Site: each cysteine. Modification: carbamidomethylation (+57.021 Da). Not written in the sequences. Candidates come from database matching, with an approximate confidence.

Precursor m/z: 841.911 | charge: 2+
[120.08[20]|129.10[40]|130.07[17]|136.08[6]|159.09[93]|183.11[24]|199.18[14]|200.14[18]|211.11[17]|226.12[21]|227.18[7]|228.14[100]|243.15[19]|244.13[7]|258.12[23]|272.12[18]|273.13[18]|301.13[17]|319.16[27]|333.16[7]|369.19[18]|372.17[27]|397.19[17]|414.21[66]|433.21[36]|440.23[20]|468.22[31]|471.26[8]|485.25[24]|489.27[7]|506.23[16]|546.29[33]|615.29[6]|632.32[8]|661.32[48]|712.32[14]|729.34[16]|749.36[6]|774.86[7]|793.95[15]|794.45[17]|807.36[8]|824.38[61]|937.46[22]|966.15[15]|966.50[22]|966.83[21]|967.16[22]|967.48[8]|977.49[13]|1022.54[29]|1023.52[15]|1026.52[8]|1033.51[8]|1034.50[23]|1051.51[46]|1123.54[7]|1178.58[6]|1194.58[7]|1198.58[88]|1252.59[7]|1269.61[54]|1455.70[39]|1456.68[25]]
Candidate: LNWAFNLYDINKDG (low); LNWAFNLYDLNKDG (low)
I/L variants: identical fragment masses.
Observed mass: 1681.807 Da
Peak annotations for the first candidate: 120.08 imm. F | 136.08 imm. Y | 159.09 imm. W | 200.14 a2 | 211.11 b2-17 | 228.14 b2 | 243.15 NK internal | 244.13 KD internal | 258.12 WA internal | 273.13 NW-28 internal | 301.13 NW internal | 319.16 y3 | 333.16 AFN internal | 372.17 NWA internal | 397.19 b3-17 | 414.21 b3 | 433.21 y4 | 468.22 b4-17 | 471.26 DINK internal | 485.25 b4 | 506.23 NLYD internal | 546.29 y5 | 615.29 b5-17 | 632.32 b5 | 661.32 y6 | 729.34 b6-17 | 807.36 y7-17 | 824.38 y7 | 937.46 y8 | 1033.51 y9-18 | 1051.51 y9 | 1198.58 y10 | 1252.59 y11-17 | 1269.61 y11 | 1455.70 y12

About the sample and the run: The sample was obtained from Homo sapiens. MS/MS fragmentation: HCD.